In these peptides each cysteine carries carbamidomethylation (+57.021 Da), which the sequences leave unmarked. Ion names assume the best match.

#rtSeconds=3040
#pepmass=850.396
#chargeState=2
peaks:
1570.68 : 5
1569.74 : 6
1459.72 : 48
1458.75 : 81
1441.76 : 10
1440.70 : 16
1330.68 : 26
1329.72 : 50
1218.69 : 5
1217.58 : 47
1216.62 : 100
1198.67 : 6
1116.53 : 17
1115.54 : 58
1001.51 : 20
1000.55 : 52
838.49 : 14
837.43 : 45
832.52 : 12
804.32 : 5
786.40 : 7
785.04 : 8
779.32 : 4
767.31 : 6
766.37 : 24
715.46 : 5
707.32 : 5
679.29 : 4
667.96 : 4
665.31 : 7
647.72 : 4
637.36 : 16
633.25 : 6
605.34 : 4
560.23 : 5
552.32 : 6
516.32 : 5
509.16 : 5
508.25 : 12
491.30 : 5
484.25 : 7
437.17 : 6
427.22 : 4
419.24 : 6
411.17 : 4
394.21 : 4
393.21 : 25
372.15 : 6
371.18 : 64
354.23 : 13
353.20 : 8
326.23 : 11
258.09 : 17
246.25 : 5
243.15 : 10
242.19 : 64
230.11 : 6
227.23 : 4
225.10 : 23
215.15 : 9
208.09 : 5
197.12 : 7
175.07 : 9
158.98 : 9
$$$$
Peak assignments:
y1+ 175.07
y2+ 246.25
y3+ 393.21
y4+ 508.25
y5+ 637.36
y6+ 766.37
y7+ 837.43
y7++ 419.24
y8+ 1000.55
y9+ 1115.54
y10+ 1216.62
y11+ 1329.72
y11++ 665.31
y12+ 1458.75
b2+ 242.19
b3+ 371.18
b4+ 484.25
y4-NH3+ 491.30
y10-H2O+ 1198.67
y12-H2O+ 1440.70
y13-NH3+ 1569.74
y13-H2O++ 785.04
b2-NH3+ 225.10
b3-H2O+ 353.20
b3-NH3+ 354.23
b3+ 13C 372.15
y3+ 13C 394.21
y4+ 13C 509.16
y6+ 13C 767.31
y7+ 13C 838.49
y8+ 13C 1001.51
y9+ 13C 1116.53
y10+ 13C 1217.58
y11+ 13C 1330.68
y12-H2O+ 13C 1441.76
y12+ 13C 1459.72
y13-NH3+ 13C 1570.68
Proposed peptide: LQELTDYAEEDFAR, probability 0.99
Theoretical neutral mass: 1698.7737 Da; Explained intensity: 84%; Cleavages seen: 12 of 13; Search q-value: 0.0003; Protein: Uncharacterized protein (Tb10.61.0190, Q387Q6); Residues: 362-375; Organism: Trypanosoma brucei; Measured neutral mass: 1698.777 Da

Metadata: The specimen is from Trypanosoma brucei. Experimental condition: strain: procyclic form 29-13; material: mitochondrial extract; extract: streptavidin pulldown of biotinylated proteins; genotype: RESC6-TurboID, RESC14 RNAi. The digesting enzyme was trypsin. MS/MS on Orbitrap Fusion Lumos, fragmentation by HCD. Expect fragment mass errors of up to 0.5 m/z.